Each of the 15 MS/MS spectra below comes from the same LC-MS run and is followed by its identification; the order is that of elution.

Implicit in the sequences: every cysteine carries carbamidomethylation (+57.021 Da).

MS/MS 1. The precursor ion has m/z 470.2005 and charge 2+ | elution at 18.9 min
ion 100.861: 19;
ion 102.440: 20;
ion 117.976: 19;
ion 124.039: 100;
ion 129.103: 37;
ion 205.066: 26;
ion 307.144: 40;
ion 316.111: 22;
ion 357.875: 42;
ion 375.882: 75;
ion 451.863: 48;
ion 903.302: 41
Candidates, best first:
* GM[+15.9949]AEDICK 90%
Assigned peaks: y1-H2O (129.103), b2 (205.066), y2 (307.144)

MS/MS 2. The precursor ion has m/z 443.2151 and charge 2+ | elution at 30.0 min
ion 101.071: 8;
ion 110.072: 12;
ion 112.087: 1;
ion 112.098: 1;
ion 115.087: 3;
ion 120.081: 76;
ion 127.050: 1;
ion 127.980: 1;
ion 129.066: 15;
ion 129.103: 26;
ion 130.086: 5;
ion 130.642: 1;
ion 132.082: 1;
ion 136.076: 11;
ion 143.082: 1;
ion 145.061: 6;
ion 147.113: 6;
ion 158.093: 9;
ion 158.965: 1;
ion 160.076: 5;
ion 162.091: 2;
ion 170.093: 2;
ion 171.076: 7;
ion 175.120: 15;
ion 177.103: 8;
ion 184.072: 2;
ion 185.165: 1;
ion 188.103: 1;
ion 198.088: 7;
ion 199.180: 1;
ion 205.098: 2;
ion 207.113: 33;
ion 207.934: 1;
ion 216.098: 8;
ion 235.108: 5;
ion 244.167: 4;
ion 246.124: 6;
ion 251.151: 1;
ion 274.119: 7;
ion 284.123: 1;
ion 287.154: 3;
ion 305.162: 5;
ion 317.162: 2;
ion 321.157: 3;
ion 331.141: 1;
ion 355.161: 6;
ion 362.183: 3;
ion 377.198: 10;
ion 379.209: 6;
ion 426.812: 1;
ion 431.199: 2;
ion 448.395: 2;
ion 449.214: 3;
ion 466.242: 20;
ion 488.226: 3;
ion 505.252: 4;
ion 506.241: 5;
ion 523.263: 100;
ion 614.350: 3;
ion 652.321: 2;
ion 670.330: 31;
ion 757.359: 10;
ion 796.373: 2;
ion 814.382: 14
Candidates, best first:
* AGSFGSGFR 99%
Assigned peaks: a2 (101.071), immonium R-NH3 (112.087), immonium F (120.081), int(GS-H2O) (127.050), b2 (129.066), int(GS) (145.061), y1-NH3 (158.093), y1 (175.120), int(FG-CO) (177.103), a3 (188.103), b3-H2O (198.088), int(FG) (205.098), int(SF-CO) (207.113), b3 (216.098), int(SF) (235.108), y2-NH3 (305.162), y3-NH3 (362.183), y3 (379.209), y4-NH3 (449.214), y4 (466.242), y5-H2O (505.252), y5-NH3 (506.241), y5 (523.263), y6-H2O (652.321), y6 (670.330), y7 (757.359), y8-H2O (796.373), y8 (814.382)

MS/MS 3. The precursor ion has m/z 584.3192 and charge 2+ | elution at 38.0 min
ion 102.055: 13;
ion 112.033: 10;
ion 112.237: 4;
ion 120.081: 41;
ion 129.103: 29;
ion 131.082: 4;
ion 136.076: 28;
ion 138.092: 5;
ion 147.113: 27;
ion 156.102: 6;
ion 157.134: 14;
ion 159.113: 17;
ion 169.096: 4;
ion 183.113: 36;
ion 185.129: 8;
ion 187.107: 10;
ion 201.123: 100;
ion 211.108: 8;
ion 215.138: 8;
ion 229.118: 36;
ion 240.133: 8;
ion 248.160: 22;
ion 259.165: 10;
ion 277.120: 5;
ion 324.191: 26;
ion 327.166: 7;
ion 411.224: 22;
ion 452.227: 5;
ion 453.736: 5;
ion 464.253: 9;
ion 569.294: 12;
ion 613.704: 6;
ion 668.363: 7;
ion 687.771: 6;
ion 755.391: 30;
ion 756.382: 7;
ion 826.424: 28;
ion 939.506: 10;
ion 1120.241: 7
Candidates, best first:
* EVLASVSAYTK 99%
Assigned peaks: a1 (102.055), y1-H2O (129.103), immonium Y (136.076), y1 (147.113), int(LA-CO) (157.134), int(SV-CO) (159.113), int(SV-H2O) (169.096), int(LA) (185.129), int(SV) (187.107), a2 (201.123), b2-H2O (211.108), b2 (229.118), y2 (248.160), b3-H2O (324.191), y3 (411.224), y4-H2O (464.253), y5 (569.294), y6 (668.363), y7 (755.391), y8 (826.424), y9 (939.506)

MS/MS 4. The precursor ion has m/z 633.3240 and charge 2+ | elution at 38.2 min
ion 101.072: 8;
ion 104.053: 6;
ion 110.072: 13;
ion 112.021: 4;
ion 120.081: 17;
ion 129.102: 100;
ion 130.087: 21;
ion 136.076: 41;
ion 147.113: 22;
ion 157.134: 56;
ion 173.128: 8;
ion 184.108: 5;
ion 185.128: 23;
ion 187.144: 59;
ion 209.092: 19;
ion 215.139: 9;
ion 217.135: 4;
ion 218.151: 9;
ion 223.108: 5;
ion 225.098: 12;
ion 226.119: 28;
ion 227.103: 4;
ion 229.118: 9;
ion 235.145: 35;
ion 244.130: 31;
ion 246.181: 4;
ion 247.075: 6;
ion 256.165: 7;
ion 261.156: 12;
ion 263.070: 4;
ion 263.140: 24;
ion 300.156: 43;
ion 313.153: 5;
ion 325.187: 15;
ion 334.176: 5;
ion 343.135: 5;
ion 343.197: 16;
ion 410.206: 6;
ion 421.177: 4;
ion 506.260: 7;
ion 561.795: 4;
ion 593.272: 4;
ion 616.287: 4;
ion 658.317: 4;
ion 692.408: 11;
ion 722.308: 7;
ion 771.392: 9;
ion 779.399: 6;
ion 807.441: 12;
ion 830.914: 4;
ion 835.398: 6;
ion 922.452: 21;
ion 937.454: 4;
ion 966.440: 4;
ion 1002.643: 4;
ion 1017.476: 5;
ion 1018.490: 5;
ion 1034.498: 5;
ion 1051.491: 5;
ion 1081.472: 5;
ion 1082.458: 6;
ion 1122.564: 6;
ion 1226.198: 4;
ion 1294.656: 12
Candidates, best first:
* TLNGEDSFAIAK 90%
Assigned peaks: immonium F (120.081), y1-H2O (129.102), y1-NH3 (130.087), y1 (147.113), a2 (187.144), b2 (215.139), y2 (218.151), y9 (937.454), y10-NH3 (1034.498), y10 (1051.491)

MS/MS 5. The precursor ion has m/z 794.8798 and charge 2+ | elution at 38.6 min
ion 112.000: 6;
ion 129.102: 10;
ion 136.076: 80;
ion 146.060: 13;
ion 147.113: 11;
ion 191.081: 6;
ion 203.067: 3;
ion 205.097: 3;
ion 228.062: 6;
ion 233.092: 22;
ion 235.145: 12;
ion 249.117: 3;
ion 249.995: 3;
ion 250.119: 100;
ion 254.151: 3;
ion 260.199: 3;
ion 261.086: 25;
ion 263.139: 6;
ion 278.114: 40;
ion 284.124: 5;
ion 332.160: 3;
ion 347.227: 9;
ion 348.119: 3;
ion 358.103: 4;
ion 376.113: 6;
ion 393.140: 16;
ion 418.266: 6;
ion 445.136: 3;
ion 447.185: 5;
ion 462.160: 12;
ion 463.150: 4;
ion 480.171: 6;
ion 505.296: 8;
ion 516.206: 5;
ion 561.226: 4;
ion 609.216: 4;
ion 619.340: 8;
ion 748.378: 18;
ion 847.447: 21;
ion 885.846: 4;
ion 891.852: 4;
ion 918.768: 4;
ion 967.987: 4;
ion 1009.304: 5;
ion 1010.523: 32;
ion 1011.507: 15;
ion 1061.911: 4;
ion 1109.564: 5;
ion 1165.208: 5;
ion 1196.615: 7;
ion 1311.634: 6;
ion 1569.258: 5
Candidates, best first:
* NYDSVYVENSASLK 99%
Assigned peaks: y1-H2O (129.102), immonium Y (136.076), y1 (147.113), int(DS) (203.067), int(VY-CO) (235.145), a2 (250.119), y2 (260.199), b2-NH3 (261.086), int(VY) (263.139), b2 (278.114), y3 (347.227), b3-NH3 (376.113), b3 (393.140), y4 (418.266), b4-H2O (462.160), b4-NH3 (463.150), b4 (480.171), y5 (505.296), b5-H2O (561.226), y6 (619.340), y7 (748.378), y8 (847.447), y9 (1010.523), y10 (1109.564), y11 (1196.615), y12 (1311.634)

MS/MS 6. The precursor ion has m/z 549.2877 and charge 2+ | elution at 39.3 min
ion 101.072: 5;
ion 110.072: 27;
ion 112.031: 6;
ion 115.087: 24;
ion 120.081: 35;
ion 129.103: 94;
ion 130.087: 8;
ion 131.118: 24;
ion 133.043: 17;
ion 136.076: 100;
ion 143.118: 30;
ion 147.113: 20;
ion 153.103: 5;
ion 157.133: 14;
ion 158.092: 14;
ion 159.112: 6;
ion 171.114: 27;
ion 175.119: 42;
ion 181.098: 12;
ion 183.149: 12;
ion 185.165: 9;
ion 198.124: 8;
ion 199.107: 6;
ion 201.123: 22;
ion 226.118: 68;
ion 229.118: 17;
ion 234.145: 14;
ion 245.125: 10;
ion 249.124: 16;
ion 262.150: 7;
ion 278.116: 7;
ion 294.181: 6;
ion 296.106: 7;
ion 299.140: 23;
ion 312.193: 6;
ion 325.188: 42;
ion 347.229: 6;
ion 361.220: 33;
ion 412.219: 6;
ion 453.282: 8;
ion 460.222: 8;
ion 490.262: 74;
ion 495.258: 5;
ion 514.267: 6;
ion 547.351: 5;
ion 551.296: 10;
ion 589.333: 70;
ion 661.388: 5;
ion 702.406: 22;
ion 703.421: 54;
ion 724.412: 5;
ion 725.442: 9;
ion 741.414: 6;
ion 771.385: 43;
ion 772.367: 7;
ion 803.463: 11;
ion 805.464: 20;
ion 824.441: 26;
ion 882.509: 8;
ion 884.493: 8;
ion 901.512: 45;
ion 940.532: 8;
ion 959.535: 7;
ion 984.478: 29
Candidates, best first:
* ICYNSLLSK 99%
Assigned peaks: y1-H2O (129.103), y1-NH3 (130.087), immonium C(cam) (133.043), immonium Y (136.076), y1 (147.113), y2 (234.145), y3 (347.229), y5 (547.351), y6 (661.388), y8 (984.478)

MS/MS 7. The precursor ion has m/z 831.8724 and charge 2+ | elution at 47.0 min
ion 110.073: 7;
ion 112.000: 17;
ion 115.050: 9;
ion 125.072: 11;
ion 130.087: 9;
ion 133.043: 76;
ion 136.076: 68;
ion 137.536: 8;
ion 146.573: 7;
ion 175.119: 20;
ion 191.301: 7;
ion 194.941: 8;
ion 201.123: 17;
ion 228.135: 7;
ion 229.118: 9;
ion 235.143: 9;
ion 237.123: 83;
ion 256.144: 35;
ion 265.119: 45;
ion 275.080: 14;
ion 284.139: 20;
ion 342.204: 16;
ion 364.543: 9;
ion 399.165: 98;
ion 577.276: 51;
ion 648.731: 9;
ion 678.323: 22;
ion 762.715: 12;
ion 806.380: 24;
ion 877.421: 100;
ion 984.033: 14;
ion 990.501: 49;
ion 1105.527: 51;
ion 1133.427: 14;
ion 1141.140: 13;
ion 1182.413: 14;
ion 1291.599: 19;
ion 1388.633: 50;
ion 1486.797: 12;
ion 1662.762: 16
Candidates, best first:
* GGCPWDIAQTPSSMR 99%
Assigned peaks: b2 (115.050), immonium C(cam) (133.043), y1 (175.119), b3 (275.080), int(PWD) (399.165), y5 (577.276), y6 (678.323), y7 (806.380), y8 (877.421), y9 (990.501), y10 (1105.527), y11 (1291.599)

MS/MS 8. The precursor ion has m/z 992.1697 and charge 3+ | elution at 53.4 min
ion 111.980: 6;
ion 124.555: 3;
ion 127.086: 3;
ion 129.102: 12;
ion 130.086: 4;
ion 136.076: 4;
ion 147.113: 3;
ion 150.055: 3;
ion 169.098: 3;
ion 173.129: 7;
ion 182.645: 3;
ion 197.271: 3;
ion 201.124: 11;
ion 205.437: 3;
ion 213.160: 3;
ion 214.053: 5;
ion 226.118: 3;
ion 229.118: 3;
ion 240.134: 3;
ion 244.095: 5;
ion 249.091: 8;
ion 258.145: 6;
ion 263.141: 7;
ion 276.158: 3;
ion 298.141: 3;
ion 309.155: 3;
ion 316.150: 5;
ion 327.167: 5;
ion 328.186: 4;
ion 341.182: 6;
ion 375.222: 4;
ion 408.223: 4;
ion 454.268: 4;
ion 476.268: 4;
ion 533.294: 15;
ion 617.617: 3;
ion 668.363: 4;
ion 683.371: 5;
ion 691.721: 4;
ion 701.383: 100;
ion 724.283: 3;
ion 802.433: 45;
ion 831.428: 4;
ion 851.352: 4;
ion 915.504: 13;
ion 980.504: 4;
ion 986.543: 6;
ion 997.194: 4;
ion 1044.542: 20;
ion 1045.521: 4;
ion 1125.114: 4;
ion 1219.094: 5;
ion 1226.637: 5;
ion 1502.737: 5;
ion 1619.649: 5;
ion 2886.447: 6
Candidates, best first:
* TM[+15.9949]KPGSVIVDISIDQGGNCALTPAGTVEK 90%
Assigned peaks: y1-H2O (129.102), y1-NH3 (130.086), y1 (147.113), int(PA) (169.098), int(IS-CO) (173.129), int(IS) (201.124), int(VI) (213.160), int(PAG) (226.118), int(DI) (229.118), int(DQ) (244.095), b2 (249.091), y2-H2O (258.145), y2 (276.158), int(DIS-H2O) (298.141), int(DIS) (316.150), int(TPAG) (327.167), int(IVD) (328.186), int(PGSV) (341.182), y3 (375.222), int(PGSVI) (454.268), y4 (476.268), y5 (533.294), y7-H2O (683.371), y7 (701.383), y8 (802.433), y9 (915.504), y10 (986.543), b10 (1044.542), b12-H2O (1226.637), y15 (1502.737)

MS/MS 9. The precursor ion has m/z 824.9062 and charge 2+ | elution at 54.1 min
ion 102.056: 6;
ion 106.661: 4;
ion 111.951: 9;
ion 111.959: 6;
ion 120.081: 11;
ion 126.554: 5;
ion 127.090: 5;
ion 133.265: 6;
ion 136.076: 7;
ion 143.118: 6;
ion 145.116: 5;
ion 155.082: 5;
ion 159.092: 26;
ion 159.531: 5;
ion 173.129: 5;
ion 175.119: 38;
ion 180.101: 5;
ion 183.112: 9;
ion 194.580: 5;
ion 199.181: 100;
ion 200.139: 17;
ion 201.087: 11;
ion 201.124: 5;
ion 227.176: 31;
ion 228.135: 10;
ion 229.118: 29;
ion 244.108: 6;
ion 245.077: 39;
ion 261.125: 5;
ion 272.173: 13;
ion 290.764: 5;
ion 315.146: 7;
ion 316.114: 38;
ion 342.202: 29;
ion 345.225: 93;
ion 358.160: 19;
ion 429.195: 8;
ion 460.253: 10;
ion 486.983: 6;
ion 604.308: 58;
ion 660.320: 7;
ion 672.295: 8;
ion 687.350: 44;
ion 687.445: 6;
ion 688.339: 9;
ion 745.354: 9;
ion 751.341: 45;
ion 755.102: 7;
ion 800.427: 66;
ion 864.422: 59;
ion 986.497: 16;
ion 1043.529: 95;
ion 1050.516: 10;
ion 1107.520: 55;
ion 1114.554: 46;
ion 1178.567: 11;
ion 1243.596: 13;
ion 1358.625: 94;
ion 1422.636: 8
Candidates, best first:
* ILDEAGWIM[+15.9949]GSDGIR 99%
Assigned peaks: immonium E (102.056), immonium W (159.092), y1 (175.119), a2 (199.181), int(EA) (201.087), int(LD-CO) (201.124), b2 (227.176), int(LD) (229.118), int(GW) (244.108), int(DE) (245.077), int(IM[+15.9949]) (261.125), int(AGW) (315.146), int(DEA) (316.114), b3 (342.202), y3 (345.225), int(LDE) (358.160), y4 (460.253), y6 (604.308), y7 (751.341), y8-CH4SO (800.427), y8 (864.422), y10-CH4SO (1043.529), y9 (1050.516), y10 (1107.520), y11 (1178.567), y13 (1422.636)

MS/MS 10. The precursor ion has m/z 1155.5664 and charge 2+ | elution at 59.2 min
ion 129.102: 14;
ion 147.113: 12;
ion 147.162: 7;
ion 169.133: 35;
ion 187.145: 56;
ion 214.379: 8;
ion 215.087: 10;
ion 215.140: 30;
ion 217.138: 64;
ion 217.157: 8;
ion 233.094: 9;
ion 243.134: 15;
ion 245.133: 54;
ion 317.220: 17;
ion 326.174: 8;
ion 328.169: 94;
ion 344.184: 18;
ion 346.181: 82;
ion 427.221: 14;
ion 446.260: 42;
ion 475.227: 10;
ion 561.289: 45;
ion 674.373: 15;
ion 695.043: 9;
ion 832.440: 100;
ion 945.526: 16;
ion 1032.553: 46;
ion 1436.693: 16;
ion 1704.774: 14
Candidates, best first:
* IMTIETADSANMSIGTIDEGLK 90%
Assigned peaks: y1-H2O (129.102), y1 (147.113), int(TI-CO) (187.145), int(MT-H2O) (215.087), int(TI) (215.140), a2 (217.138), int(MT) (233.094), int(IE) (243.134), b2 (245.133), y3 (317.220), int(TIE-H2O) (326.174), b3-H2O (328.169), int(TIE) (344.184), b3 (346.181), y4 (446.260), y5 (561.289), y6 (674.373), y8 (832.440), y9 (945.526), y10 (1032.553)

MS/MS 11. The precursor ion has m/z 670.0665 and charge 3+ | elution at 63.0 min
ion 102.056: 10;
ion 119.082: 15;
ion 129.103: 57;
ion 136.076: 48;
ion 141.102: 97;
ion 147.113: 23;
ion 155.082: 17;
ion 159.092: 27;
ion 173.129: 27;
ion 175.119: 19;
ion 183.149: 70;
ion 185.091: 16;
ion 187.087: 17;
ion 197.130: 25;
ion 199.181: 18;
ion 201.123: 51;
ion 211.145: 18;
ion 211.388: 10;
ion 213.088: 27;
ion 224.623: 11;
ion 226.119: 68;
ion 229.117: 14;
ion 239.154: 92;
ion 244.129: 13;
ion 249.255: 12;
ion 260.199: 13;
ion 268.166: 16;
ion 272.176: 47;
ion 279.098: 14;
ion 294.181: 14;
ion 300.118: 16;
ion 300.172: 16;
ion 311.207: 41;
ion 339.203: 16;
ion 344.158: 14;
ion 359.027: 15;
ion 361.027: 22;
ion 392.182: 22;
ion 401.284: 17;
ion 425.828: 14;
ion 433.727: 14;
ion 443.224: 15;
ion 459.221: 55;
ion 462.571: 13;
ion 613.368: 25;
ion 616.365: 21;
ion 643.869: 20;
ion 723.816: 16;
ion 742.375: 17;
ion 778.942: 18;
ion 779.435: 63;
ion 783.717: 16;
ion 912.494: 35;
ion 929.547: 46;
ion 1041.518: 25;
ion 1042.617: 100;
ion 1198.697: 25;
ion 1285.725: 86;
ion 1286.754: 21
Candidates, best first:
* AGPLLATVSGVLSTKPDLIR 99%
Assigned peaks: y1 (175.119), b3 (226.119), int(VSG) (244.129), int(GPL) (268.166), a4 (311.207), b4 (339.203), y3 (401.284), y5 (613.368), y15++ (778.942), y8 (929.547), y9 (1042.617), y11 (1198.697), y12 (1285.725)

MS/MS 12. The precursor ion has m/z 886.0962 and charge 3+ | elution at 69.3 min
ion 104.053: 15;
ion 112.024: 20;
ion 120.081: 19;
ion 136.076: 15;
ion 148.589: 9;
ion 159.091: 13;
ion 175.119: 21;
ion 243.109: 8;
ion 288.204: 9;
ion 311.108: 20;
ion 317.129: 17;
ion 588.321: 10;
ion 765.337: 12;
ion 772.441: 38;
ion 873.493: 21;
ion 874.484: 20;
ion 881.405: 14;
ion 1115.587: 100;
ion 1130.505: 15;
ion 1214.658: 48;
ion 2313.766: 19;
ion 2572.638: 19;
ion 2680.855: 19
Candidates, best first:
* M[+15.9949]YSALEVANMCGVVNQTAINWIR 90%
Assigned peaks: immonium M (104.053), immonium Y (136.076), immonium W (159.091), y1 (175.119), int(NQ) (243.109), y2 (288.204), b2 (311.108), int(ANM) (317.129), y4 (588.321), y6 (772.441), y7 (873.493), b8 (881.405), y9 (1115.587), y10 (1214.658)

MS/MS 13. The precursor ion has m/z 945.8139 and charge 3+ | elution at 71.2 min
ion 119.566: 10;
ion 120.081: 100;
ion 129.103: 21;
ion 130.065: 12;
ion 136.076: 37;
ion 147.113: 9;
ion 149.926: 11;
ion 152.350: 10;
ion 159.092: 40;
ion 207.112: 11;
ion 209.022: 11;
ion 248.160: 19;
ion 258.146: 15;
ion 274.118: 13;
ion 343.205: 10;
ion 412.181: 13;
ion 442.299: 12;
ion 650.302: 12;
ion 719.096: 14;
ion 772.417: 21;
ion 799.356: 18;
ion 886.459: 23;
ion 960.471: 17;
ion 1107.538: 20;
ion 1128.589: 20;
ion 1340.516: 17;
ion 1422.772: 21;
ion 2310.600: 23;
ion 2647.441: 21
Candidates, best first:
* KIDSSLVCGFLVDSWEINPAENLTK 90%
Assigned peaks: immonium F (120.081), y1-H2O (129.103), y1 (147.113), immonium W (159.092), y2 (248.160), int(SW) (274.118), int(NPAE) (412.181), y7 (772.417), y8 (886.459), b9 (960.471), b10 (1107.538), y10 (1128.589)

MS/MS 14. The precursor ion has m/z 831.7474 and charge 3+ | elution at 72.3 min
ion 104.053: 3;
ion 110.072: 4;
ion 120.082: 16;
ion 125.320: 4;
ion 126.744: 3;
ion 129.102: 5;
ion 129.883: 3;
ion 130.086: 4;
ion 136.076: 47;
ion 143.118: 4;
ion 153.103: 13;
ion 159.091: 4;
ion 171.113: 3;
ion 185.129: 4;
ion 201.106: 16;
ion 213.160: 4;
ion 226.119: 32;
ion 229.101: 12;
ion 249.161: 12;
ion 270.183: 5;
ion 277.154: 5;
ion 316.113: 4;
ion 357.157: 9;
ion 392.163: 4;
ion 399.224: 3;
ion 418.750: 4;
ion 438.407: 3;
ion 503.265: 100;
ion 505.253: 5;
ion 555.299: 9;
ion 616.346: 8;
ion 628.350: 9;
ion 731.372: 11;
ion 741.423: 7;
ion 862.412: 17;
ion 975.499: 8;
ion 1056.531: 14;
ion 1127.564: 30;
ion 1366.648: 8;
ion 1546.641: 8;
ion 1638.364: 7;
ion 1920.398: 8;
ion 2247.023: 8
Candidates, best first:
* KAWEILAEDAPMYIMDIPQMK 90%
Assigned peaks: immonium M (104.053), y1-H2O (129.102), y1-NH3 (130.086), immonium Y (136.076), immonium W (159.091), int(LA) (185.129), int(PM-CO) (201.106), int(PQ) (226.119), int(PM) (229.101), int(YI-CO) (249.161), int(YI) (277.154), int(AED) (316.113), int(PQM) (357.157), int(PMY) (392.163), y4 (503.265), y5 (616.346), b5 (628.350), y6 (731.372), b6 (741.423), y7 (862.412), y8 (975.499), b9 (1056.531), b10 (1127.564), y11 (1366.648)

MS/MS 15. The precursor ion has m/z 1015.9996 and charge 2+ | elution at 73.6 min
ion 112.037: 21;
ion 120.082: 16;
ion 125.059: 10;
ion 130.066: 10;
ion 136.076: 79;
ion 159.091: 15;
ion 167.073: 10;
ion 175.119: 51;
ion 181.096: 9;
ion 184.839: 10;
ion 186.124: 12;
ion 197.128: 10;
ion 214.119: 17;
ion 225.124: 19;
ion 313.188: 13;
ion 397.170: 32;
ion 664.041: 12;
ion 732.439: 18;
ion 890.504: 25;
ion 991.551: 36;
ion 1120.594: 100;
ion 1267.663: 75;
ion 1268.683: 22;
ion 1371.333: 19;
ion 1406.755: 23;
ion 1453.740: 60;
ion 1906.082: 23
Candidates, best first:
* ELGDYWFETGTPTFLVR 90%
Assigned peaks: immonium F (120.082), immonium Y (136.076), immonium W (159.091), y1 (175.119), b2-H2O (225.124), b4-H2O (397.170), y6 (732.439), y8 (890.504), y9 (991.551), y10 (1120.594), y11 (1267.663), y12 (1453.740)

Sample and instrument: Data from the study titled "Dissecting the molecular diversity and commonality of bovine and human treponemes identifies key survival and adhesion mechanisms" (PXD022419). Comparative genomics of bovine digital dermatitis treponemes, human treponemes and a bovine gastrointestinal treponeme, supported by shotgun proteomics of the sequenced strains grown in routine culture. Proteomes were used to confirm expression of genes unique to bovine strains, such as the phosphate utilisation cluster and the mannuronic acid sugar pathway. Sample details: organism: Treponema pedis; material: cell pellet. Digestion protease: trypsin. Acquired on Q Exactive.